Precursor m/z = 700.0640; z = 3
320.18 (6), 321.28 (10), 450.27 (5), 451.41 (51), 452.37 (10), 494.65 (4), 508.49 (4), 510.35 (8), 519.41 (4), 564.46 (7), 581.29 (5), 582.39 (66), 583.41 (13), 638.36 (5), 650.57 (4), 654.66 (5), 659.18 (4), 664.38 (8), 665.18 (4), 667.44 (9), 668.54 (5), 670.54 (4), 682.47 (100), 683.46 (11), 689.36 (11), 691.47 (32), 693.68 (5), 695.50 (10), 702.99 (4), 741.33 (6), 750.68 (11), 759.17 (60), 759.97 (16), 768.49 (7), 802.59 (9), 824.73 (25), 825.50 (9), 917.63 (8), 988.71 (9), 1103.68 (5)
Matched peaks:
y1: 451.41
y2: 582.39
y3: 695.50
b2: 519.41
b4: 689.36
b5: 802.59
b6: 917.63
b7: 988.71
b8: 1103.68
b12 2+: 759.17
b13 2+: 824.73
y2-H2O: 564.46
y1 isotope: 452.37
y2 isotope: 583.41
Sequence: (tmtpro)-TLGLLDADGNEIMK(tmtpro)
Conf.: 99%
Molecular formula: C79[13C]14H158N18[15N]4O29S | Calculated monoisotopic mass: 2097.1637 Da | Bonds covered: 9 of 13 | Protein match: GEO12024p1 (Dmel\CG15019, Q9VZC8) | Taxon: Drosophila melanogaster | Order taken from the database: T1-L2, G3-L4, G9-E11

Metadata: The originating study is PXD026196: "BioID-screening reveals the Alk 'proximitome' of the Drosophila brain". Sample source (organism): Drosophila melanogaster. Recorded for this sample: material: larval brain; extract: streptavidin pull-down of biotinylated proteins. Protease for the digest: trypsin. Acquisition details: instrument Orbitrap Fusion Lumos, fragmentation CID. The fragment scans are low resolution (about ±0.5 m/z).